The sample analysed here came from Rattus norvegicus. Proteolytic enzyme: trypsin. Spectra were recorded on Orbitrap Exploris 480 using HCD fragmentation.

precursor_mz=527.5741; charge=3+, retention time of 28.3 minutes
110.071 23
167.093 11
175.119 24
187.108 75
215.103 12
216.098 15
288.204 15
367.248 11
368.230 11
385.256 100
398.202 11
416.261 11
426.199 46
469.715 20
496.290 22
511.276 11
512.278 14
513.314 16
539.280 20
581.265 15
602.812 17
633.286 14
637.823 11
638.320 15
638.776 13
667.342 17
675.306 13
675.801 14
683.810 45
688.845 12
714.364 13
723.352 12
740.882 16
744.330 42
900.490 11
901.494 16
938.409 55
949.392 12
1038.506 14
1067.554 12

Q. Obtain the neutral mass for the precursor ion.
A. 1579.700 Da, where the mass equals 3 times (m/z − 1.00728).

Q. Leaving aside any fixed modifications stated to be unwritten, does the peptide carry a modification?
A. Yes. Reportable: carbamidomethylation on H7.

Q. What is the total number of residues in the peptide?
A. Peptide length = 12 residues.

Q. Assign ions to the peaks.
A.
y(1) +R	175.119
y(4) +ENY	581.265
y(5) +Y	744.330
y(6) +H[+57.0215]	938.409
y(9)++ +NNV	633.286
y(10)++ +T	683.810
b(2) +DV	215.103
a(2)	187.108
Imm-H	110.071

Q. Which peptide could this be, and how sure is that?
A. DVTNNVH[+57.0215]YENYR
Confidence in the match: 90%